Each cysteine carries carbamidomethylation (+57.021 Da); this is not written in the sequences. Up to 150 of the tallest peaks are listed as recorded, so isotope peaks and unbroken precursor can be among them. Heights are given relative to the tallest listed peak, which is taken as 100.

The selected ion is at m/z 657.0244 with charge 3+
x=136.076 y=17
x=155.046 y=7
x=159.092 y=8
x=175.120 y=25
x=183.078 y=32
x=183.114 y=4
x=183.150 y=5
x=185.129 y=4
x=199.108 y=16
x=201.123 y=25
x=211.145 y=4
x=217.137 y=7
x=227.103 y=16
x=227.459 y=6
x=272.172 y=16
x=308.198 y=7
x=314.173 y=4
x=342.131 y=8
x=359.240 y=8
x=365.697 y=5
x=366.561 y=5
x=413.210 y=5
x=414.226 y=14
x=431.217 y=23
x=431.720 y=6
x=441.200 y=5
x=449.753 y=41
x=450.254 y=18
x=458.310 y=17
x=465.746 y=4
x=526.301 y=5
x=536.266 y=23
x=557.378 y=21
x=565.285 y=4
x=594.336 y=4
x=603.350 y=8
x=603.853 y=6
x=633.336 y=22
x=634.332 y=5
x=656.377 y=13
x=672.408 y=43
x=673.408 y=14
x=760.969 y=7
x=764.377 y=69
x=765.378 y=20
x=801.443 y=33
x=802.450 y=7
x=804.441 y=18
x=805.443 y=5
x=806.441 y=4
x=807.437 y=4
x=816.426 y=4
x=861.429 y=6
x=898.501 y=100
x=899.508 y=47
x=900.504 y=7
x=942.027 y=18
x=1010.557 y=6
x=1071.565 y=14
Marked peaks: 175.120 = y_1+, 359.240 = y_3+, 458.310 = y_4+, 557.378 = y_5+, 672.408 = y_6+, 801.443 = y_7+, 898.501 = y_8+, 449.753 = y_8++, 603.350 = y_11++, 633.336 = b_6+, 764.377 = b_7+, 861.429 = b_8+, 431.217 = b_8++, 1071.565 = b_10+, 201.123 = a_2+, 183.150 = int LP-CO, 185.129 = int AI, 199.108 = int PE-CO, 211.145 = int LP, 227.103 = int PE, 308.198 = int PPL, 314.173 = int DVV, 342.131 = int PED, 441.200 = int PEDV, 536.266 = int PGHLM, 431.720 = b_8++ iso1, 450.254 = y_8++ iso1, 603.853 = y_11++ iso1, 673.408 = y_6+ iso1, 765.378 = b_7+ iso1, 802.450 = y_7+ iso1, 899.508 = y_8+ iso1, 900.504 = y_8+ iso2
Proposed peptide: DLPGHLMPPLPEDVVAIR (confident)
PTMs: none
Error: +0.6 ppm
Cleavages seen: 10 of 17
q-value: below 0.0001
Protein match: Endonuclease/exonuclease/phosphatase domain-containing protein (Pden_2523, A1B516)
Position in protein: 158-175
Measured neutral mass: 1968.051 Da

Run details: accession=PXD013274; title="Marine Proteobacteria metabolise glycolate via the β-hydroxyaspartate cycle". Organism of origin: Paracoccus denitrificans PD1222. The protein sample was treated with trypsin for digestion. MS instrument: Q Exactive.